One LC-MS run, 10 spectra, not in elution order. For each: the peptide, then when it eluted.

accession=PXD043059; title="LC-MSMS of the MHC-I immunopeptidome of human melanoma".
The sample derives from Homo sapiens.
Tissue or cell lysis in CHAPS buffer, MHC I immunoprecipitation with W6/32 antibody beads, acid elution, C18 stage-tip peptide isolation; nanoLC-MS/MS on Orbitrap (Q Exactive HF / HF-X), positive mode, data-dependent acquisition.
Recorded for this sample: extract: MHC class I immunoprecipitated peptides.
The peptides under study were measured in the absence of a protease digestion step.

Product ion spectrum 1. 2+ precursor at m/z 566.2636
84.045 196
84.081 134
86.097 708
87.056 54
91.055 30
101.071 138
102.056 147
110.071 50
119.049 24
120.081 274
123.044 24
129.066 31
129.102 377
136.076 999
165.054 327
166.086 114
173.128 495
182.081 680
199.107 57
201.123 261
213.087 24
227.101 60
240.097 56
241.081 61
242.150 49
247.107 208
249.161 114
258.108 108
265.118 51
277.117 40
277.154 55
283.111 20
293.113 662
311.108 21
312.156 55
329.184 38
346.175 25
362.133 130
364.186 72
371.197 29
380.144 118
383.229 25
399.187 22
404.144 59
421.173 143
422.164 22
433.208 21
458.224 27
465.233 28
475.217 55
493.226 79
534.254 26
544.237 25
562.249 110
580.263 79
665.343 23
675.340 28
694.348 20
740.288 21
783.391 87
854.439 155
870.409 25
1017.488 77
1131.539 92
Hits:
- SLYESIQEY [99%]
Identified fragments:
  136.076 imm(Y)
  86.097 imm(L/I)
  182.081 y1
  293.113 y2-H2O
  173.128 a2
  201.123 b2
  84.045 imm(E-H2O)
  102.056 imm(E)
  421.173 y3-H2O
  101.071 imm(Q)
  362.133 int. YES-H2O
  380.144 int. YES
  249.161 int. LY-CO
  562.249 b5-H2O
  258.108 int. QE
  580.263 b5
  493.226 b4
  364.186 b3
  240.097 int. QE-H2O
  475.217 b4-H2O
  277.154 int. LY
  242.150 int. IQ
  329.184 int. SIQ
  465.233 a4
  675.340 b6-H2O
  458.224 int. ESIQ
  534.254 y4-H2O
  346.175 b3-H2O
Recorded at 76.6 min

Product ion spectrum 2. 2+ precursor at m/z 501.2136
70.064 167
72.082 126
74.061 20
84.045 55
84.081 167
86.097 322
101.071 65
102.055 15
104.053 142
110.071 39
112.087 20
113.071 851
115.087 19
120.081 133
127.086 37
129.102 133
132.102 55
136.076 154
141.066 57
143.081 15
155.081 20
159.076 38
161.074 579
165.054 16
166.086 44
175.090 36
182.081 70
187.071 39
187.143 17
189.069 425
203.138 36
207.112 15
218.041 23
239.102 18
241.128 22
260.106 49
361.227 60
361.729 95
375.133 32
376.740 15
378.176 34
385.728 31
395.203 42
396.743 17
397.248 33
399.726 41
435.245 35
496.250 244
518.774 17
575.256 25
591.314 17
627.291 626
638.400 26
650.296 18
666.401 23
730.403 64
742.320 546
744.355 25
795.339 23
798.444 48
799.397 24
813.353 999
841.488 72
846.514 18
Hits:
- GMADMTRGY [99%]
Identified fragments:
  813.353 y7
  627.291 y5
  161.074 a2
  742.320 y6
  189.069 b2
  496.250 y4
  136.076 imm(Y)
  104.053 imm(M)
  182.081 y1
  260.106 b3
  395.203 y3
  187.071 int. AD
  159.076 int. AD-CO
  378.176 y3-NH3
  375.133 b4
  795.339 y7-H2O
  112.087 imm(R-NH3)
  74.061 imm(T)
  239.102 y2
Recorded at 52.1 min

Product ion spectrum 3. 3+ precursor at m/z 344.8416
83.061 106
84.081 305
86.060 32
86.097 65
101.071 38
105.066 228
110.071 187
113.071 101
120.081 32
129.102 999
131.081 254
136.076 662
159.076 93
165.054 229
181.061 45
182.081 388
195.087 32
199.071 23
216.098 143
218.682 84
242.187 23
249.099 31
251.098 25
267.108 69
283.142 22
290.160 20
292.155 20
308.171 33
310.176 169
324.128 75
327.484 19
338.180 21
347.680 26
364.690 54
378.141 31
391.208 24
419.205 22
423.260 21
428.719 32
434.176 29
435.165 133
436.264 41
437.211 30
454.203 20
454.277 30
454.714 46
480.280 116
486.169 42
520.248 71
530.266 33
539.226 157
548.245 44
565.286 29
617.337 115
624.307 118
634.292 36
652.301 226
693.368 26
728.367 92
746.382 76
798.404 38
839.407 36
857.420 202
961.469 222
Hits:
- ASQEHGLKY [99%]
Identified fragments:
  136.076 imm(Y)
  182.081 y1
  84.081 imm(K-NH3)
  131.081 a2
  961.469 y8
  857.420 y7-NH3
  110.071 imm(H)
  310.176 y2
  216.098 int. SQ
  480.280 y4
  617.337 y5
  159.076 b2
  728.367 y6-H2O
  746.382 y6
  324.128 int. EHG
  267.108 int. EH
  86.097 imm(L/I)
  364.690 y6-H2O^2+
  436.264 int. HGLK
  101.071 imm(Q)
  308.171 int. HGL
  195.087 int. HG
  428.719 y7-H2O^2+
  249.099 int. EH-H2O
  437.211 int. EHGL
  242.187 int. LK
  423.260 y3
Recorded at 30.6 min

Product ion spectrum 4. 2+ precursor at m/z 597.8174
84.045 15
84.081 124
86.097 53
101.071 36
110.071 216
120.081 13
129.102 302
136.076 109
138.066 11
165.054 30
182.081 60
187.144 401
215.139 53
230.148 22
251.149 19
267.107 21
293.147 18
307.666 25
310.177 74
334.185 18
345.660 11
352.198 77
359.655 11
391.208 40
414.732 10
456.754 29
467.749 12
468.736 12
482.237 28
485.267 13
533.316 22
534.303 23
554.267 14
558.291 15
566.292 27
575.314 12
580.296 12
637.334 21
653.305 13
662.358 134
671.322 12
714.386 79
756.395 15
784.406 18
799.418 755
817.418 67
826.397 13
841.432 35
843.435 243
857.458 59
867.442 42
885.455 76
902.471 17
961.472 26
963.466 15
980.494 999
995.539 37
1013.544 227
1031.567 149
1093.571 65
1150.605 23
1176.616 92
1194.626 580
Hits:
- TLHERFTKY [99%]
Identified fragments:
  980.494 y7
  1194.626 precursor
  187.144 a2
  843.435 y6
  1013.544 b8
  110.071 imm(H)
  84.081 imm(K-NH3)
  136.076 imm(Y)
  714.386 y5
  352.198 b3
  885.455 b7
  310.177 y2
  1093.571 y8
  182.081 y1
  857.458 a7
  215.139 b2
  86.097 imm(L/I)
  867.442 b7-H2O
  995.539 b8-H2O
  482.237 y7-NH3^2+
  533.316 int. RFTK
  230.148 int. TK
  637.334 b5
  267.107 int. HE
  251.149 int. LH
  784.406 b6
  334.185 b3-H2O
  293.147 y2-NH3
  84.045 imm(E-H2O)
  963.466 y7-NH3
  558.291 y4
  826.397 y6-NH3
  120.081 imm(F)
Recorded at 36.4 min

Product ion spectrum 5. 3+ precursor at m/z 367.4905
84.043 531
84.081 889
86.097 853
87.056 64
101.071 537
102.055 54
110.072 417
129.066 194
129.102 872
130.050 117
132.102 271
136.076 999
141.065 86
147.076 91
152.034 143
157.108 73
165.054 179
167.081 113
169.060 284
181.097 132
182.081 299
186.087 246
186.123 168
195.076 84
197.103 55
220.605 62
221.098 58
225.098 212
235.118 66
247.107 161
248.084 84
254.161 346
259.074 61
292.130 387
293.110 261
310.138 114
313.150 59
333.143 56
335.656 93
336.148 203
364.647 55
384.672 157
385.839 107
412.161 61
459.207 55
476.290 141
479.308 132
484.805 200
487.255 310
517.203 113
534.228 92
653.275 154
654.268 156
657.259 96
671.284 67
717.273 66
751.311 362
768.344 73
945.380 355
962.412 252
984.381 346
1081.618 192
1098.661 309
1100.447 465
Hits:
- GQM(+15.99)PHSHQY [99%]
Identified fragments:
  136.076 imm(Y)
  101.071 imm(Q)
  84.043 imm(Q-NH3)
  110.072 imm(H)
  292.130 y2-H2O
  751.311 y6-NH3
  182.081 y1
  169.060 b2-NH3
  293.110 y2-NH3
  186.087 b2
  336.148 y5^2+
  384.672 y6^2+
  654.268 b6
  653.275 y5-H2O
  310.138 y2
  517.203 y4-NH3
  534.228 y4
  768.344 y6
  671.284 y5
  412.161 b4-H2O
  459.207 int. PHSH
Recorded at 16.3 min

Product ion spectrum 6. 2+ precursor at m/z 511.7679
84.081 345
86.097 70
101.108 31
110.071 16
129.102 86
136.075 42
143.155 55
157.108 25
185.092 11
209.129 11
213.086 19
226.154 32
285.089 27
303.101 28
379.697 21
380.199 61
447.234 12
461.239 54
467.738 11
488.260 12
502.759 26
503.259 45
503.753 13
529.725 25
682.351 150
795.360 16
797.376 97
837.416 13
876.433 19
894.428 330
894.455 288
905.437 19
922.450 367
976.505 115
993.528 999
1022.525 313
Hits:
- KPDSAYRSV [99%]
Identified fragments:
  84.081 imm(K-NH3)
  894.428 y8
  1022.525 precursor
  682.351 y6
  797.376 y7
  136.075 imm(Y)
  226.154 b2
  101.108 a1
  502.759 precursor-H2O^2+
  905.437 b8
  209.129 b2-NH3
Recorded at 26.8 min

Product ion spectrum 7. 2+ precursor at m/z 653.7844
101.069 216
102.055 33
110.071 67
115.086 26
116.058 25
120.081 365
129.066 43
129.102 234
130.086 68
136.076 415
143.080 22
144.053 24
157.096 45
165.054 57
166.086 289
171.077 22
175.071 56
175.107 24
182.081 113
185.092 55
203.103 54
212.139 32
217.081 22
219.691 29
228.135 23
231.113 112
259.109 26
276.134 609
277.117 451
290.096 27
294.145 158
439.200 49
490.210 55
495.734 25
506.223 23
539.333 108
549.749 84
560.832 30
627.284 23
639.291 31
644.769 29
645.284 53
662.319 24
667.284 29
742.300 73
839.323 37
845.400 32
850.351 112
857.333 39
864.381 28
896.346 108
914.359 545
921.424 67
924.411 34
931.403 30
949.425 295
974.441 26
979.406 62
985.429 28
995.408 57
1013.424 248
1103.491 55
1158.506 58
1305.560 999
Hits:
- KM(+15.99)YSTDDGVQF [99%]
Identified fragments:
  276.134 b2
  914.359 b8
  277.117 y2-NH3
  136.076 imm(Y)
  120.081 imm(F)
  949.425 b9-CH4SO
  166.086 y1
  1013.424 b9
  129.102 int. GV-CO
  294.145 y2
  850.351 y8-H2O
  896.346 b8-H2O
  742.300 b6
  995.408 b9-H2O
  439.200 b3
  157.096 int. GV
  857.333 b7
  839.323 b7-H2O
  212.139 b2-CH4SO
  644.769 precursor-H2O^2+
  985.429 a9
  259.109 b2-NH3
  228.135 int. VQ
  627.284 b5
  217.081 int. TD
Recorded at 56.9 min

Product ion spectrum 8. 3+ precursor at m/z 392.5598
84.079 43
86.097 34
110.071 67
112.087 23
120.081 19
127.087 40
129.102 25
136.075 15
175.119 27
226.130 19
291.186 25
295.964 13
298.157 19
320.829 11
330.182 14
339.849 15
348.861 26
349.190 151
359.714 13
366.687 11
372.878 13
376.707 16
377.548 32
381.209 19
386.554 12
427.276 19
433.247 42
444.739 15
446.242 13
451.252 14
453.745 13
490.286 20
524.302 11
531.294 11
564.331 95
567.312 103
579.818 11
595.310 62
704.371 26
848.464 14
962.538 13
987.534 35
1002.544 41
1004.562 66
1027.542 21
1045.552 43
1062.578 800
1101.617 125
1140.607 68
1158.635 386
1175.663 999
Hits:
- GPRFHHRRL [99%]
Identified fragments:
  1175.663 precursor
  1101.617 y8-NH3
  567.312 a5
  564.331 y4-NH3
  110.071 imm(H)
  1004.562 y7-NH3
  595.310 b5
  433.247 y6^2+
  127.087 a2
  86.097 imm(L/I)
  291.186 y4^2+
  112.087 imm(R-NH3)
  1027.542 b8-NH3
  298.157 b5^2+
  120.081 imm(F)
  427.276 y3-NH3
  444.739 b7^2+
  848.464 y6-NH3
  359.714 y5^2+
  386.554 precursor-H2O^3+
  366.687 b6^2+
Recorded at 17.6 min

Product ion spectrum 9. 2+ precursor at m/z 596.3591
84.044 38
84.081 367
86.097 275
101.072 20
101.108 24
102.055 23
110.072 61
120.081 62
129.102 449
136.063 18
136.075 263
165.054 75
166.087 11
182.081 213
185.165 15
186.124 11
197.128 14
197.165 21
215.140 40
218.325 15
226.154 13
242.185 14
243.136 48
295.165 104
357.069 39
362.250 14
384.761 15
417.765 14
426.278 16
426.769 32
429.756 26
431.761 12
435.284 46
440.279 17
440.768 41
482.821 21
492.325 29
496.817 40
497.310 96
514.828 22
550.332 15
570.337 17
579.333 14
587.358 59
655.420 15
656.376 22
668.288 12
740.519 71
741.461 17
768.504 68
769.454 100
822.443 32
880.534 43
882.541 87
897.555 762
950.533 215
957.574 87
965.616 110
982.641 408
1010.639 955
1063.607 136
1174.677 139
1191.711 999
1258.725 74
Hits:
- KLKREIELY [99%]
Identified fragments:
  1191.711 precursor
  1010.639 b8
  897.555 b7
  982.641 a8
  84.081 imm(K-NH3)
  86.097 imm(L/I)
  136.075 imm(Y)
  950.533 y7
  182.081 y1
  1063.607 y8
  295.165 y2
  497.310 b8-NH3^2+
  740.519 a6
  768.504 b6
  587.358 precursor-H2O^2+
  243.136 int. EI
  880.534 b7-NH3
  440.768 b7-NH3^2+
  215.140 int. EI-CO
  496.817 b8-H2O^2+
  84.044 imm(E-H2O)
  822.443 y6
  101.108 a1
  102.055 imm(E)
  440.279 b7-H2O^2+
  384.761 b6^2+
  655.420 b5
  242.185 b2
Recorded at 47.0 min

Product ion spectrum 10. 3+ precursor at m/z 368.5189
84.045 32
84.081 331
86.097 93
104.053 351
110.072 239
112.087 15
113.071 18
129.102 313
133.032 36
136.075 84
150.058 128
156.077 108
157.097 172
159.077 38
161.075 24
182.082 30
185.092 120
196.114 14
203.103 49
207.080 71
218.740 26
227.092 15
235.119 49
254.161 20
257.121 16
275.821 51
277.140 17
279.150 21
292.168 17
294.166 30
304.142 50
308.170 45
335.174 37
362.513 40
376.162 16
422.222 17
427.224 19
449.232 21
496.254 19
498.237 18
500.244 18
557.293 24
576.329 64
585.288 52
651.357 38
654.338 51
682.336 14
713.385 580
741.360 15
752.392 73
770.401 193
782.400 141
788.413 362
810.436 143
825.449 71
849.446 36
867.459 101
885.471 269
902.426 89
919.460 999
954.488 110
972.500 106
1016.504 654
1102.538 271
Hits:
- SPHRQYKGM [90%]
- SPHQRYKGM [10%]
The order of two neighbouring residues is in doubt.
Identified fragments (top candidate):
  919.460 y7
  1016.504 y8
  104.053 imm(M)
  84.081 imm(K-NH3)
  110.072 imm(H)
  157.097 a2
  810.436 int. PHRQYK
  782.400 y6
  150.058 y1
  185.092 b2
  954.488 b8
  902.426 y7-NH3
  136.075 imm(Y)
  207.080 y2
  576.329 int. RQYK
  585.288 int. HRQY
  304.142 b3-H2O
  235.119 int. PH
  362.513 precursor-H2O^3+
  335.174 y3
  84.045 imm(Q-NH3)
  294.166 int. HR
  449.232 b7^2+
  498.237 y4
  500.244 y8-NH3^2+
  422.222 int. HRQ
  112.087 imm(R-NH3)
Recorded at 16.8 min